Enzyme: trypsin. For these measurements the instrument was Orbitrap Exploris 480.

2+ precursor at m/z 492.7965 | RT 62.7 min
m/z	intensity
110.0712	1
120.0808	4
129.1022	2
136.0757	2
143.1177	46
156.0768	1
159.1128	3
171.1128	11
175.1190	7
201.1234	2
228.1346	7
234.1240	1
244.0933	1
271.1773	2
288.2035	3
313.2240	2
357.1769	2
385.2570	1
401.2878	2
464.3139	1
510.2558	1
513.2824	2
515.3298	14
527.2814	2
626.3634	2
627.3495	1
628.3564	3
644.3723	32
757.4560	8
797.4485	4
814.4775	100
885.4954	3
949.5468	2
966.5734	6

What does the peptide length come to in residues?
The peptide is 9 residues long.

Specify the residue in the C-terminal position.
That is arginine (R).

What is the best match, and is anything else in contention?
GIGLENIIR
Certainty: confident
Lower-ranked matches: none

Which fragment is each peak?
{"143.12": "a2", "171.11": "b2", "175.12": "y1", "228.13": "b3", "244.09": "EN internal", "271.18": "y2-NH3", "288.20": "y2", "357.18": "LEN internal", "401.29": "y3", "515.33": "y4", "626.36": "y5-H2O", "627.35": "y5-NH3", "644.37": "y5", "757.46": "y6", "797.45": "y7-NH3", "814.48": "y7"}

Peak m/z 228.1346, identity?
m/z 228.1346 is b3: the first 3 residues (GIG), charge 1+.

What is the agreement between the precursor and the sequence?
Taking 492.7955 as the calculated m/z, the error equals +2.1 ppm.

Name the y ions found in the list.
y1, y2, y3, y4, y5, y6 and y7.